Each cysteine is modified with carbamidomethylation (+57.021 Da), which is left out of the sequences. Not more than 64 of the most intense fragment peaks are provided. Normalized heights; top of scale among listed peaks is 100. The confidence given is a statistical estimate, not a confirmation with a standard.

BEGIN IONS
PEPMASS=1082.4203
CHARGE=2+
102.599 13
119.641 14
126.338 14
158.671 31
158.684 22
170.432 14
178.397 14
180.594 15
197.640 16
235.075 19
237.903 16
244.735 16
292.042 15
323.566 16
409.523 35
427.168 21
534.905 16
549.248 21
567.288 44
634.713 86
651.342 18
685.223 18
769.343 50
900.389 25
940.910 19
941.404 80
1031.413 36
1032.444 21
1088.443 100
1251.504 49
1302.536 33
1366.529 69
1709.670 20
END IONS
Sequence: SM[Oxidation]GYDDLDYGMMSDYGTAR - 0.99
Calculated mass: 2162.8231 Da
Precursor error: +1.4 ppm
Protein: Catenin delta-1 (CTNND1, O60716)
Location: 288-306
Organism: Homo sapiens
Order not fixed by the main ion series: S1-M2, G3-Y4, S13-D14, Y15-R19
Explained peaks:
- 235.075: b2
- 567.288: y5
- 685.223: b6
- 769.343: y7
- 900.389: y8
- 1031.413: y9
- 1088.443: y10
- 1251.504: y11
- 1366.529: y12
- 1709.670: y15

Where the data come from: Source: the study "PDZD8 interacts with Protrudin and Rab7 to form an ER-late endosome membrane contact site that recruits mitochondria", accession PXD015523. The sample was obtained from Homo sapiens. Recorded for this sample: strain: HCT116; material: cells; treatment: DSP crosslinking; extract: immunoprecipitation, on-bead tryptic digest. Peptides were generated by digestion with trypsin. The mass spectrometer used for acquisition was Q Exactive Plus. Processing: isotope clusters collapsed and converted to charge 1; other peaks left as measured.